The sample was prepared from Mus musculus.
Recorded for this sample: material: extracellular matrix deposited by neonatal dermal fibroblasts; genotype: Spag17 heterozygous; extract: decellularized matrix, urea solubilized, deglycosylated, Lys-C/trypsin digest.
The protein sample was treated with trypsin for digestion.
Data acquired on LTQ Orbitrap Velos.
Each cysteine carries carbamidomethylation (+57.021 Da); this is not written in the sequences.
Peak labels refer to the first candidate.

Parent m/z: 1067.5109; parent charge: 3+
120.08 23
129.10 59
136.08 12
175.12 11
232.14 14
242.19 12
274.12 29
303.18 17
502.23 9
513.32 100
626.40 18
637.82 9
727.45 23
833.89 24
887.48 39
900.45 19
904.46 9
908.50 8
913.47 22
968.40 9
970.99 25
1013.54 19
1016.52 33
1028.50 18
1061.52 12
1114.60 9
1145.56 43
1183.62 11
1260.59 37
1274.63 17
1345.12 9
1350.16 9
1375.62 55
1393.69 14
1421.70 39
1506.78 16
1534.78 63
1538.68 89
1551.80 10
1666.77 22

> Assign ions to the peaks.
175.12 -> y1 +R | 232.14 -> y2 +G | 303.18 -> y3 +A | 513.32 -> y5 +PI | 626.40 -> y6 +L | 727.45 -> y7 +T | 887.48 -> y8 +C | 1016.52 -> y9 +E | 1145.56 -> y10 +E | 1260.59 -> y11 +D | 1375.62 -> y12 +D | 1538.68 -> y13 +Y | 1666.77 -> y14 +K | 833.89 -> y14²⁺ | 1350.16 -> y22²⁺ | 274.12 -> b2 +IC | 502.23 -> b4 +LD | 1013.54 -> b8 | 1114.60 -> b9 +T | 1274.63 -> b10 +C | 637.82 -> b10²⁺ | 1421.70 -> b11 +F | 1534.78 -> b12 +L | 913.47 -> b14²⁺ +KY | 970.99 -> b15²⁺ +D | 1028.50 -> b16²⁺ +D | 904.46 -> b14-H2O²⁺ | 1393.69 -> a11 | 1506.78 -> a12 | 1061.52 -> prec-H2O³⁺ | 242.19 -> LK internal | 120.08 -> F immonium | 136.08 -> Y immonium

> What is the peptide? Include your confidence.
ICLDIRLETCFLKYDDEECTLPIAGR
Assignment confidence: 90%

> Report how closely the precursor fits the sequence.
Compared with the calculated m/z (1067.5190), the error amounts to -7.6 ppm.

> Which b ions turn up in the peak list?
b2, b4, b8, b9, b10, b11, b12, b14, b15 and b16.

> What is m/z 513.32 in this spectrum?
Peak at m/z 513.32, assigned y5: the last 5 residues (PIAGR), charge 1+.

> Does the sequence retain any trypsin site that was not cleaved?
The count is 2, after R6 and K13.